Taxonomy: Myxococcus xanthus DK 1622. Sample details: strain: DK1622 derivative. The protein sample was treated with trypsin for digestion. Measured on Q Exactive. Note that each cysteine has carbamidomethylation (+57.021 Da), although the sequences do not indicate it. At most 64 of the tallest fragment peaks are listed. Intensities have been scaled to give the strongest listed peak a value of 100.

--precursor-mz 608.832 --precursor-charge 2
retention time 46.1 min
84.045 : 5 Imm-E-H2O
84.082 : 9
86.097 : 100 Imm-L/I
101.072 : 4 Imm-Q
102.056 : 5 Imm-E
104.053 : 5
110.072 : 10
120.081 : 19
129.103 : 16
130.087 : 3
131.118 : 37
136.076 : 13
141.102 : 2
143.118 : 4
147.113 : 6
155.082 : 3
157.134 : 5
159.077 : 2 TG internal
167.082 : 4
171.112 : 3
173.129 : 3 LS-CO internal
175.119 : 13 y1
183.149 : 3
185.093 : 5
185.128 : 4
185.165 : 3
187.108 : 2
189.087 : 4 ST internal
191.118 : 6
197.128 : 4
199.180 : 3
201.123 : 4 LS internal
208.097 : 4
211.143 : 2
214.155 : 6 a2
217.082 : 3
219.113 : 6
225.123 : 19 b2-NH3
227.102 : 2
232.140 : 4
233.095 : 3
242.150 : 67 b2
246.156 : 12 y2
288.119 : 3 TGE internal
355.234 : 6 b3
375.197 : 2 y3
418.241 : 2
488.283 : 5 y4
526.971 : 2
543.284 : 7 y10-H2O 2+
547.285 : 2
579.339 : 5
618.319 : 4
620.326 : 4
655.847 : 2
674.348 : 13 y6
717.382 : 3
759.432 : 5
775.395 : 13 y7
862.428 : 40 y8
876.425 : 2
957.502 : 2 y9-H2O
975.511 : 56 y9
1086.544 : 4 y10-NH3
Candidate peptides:
#1 LQLSTGELEAR (99%)
PTMs: none | Formula: C51H89N15O19 | Intensity explained: 64% | Cleavages seen: 8 of 10 | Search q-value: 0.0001 | Protein: Transcriptional regulator, LysR family (MXAN_5492, Q1D138) | Protein positions: 207-217 | Observed mass: 1215.649 Da | Stretches of unproven order: L1-Q2, G6-E7